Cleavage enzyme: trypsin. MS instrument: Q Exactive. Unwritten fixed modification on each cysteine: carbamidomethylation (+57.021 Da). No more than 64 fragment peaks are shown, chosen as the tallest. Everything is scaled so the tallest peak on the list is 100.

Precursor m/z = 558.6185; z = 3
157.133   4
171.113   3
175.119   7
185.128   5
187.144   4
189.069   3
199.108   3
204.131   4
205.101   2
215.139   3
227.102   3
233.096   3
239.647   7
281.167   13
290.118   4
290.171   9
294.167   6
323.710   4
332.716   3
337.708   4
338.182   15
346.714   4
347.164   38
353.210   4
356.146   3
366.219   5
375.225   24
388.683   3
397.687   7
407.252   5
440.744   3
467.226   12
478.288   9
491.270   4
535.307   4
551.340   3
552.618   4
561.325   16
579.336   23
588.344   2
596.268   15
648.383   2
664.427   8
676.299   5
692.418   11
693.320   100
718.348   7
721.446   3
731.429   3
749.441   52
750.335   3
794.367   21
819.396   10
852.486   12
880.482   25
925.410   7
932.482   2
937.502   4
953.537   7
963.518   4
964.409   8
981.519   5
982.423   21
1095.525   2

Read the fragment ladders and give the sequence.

The 3+ precursor ion, m/z 558.6185, has neutral mass 1672.834 Da.

The y series is read from the C-terminus and starts from water plus a proton (19.018):
y1 175.119: +156.101 = R
y2 338.182: +163.063 = Y
y3 467.226: +129.044 = E
y4 596.268: +129.042 = E
y5 693.320: +97.052 = P
y6 794.367: +101.047 = T
y7 925.410: +131.043 = M
y8 982.423: +57.013 = G
The gap from the last y ion to the whole peptide (MH+) is 691.42, which corresponds to residues left unassigned

The b ions, taken from the N-terminus, build up from a proton (1.007):
b2 294.167: +293.160 = possibly H + R
b3 407.252: +113.085 = L/I
b4 478.288: +71.036 = A
b5 579.336: +101.048 = T
b6 692.418: +113.082 = L/I
b7 749.441: +57.023 = G
b8 880.482: +131.041 = M

Sequence with mass gaps: [gap 293.160]LATLGMTPEEYR. Leu and Ile weigh the same, so both are written L.

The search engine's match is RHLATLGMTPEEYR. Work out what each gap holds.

Gap 293.160 -> RH (293.160)
The peptide's calculated mass is 1672.836 Da.

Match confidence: 99%
Ion assignments: int(LA-CO) (157.133); int(LG) (171.113); y1 (175.119); int(LA) (185.128); int(TL-CO) (187.144); int(GM) (189.069); int(TP) (199.108); b3²⁺ (204.131); int(MT-CO) (205.101); int(TL) (215.139); int(PE) (227.102); int(MT) (233.096); b4²⁺ (239.647); b5-H2O²⁺ (281.167); int(GMT) (290.118); b5²⁺ (290.171); b2 (294.167); b6-H2O²⁺ (337.708); y2 (338.182); b6²⁺ (346.714); y5²⁺ (347.164); int(PEE) (356.146); b7-H2O²⁺ (366.219); b7²⁺ (375.225); y6-H2O²⁺ (388.683); y6²⁺ (397.687); b3 (407.252); b8²⁺ (440.744); y3 (467.226); b4 (478.288); b9²⁺ (491.270); a5 (551.340); parent-H2O³⁺ (552.618); b5-H2O (561.325); b5 (579.336); y4 (596.268); a6 (664.427); y5-NH3 (676.299); b6 (692.418); y5 (693.320); a7 (721.446); b7-H2O (731.429); b7 (749.441); y6 (794.367); a8 (852.486); b8 (880.482); y7 (925.410); b9-H2O (963.518); y8 (982.423)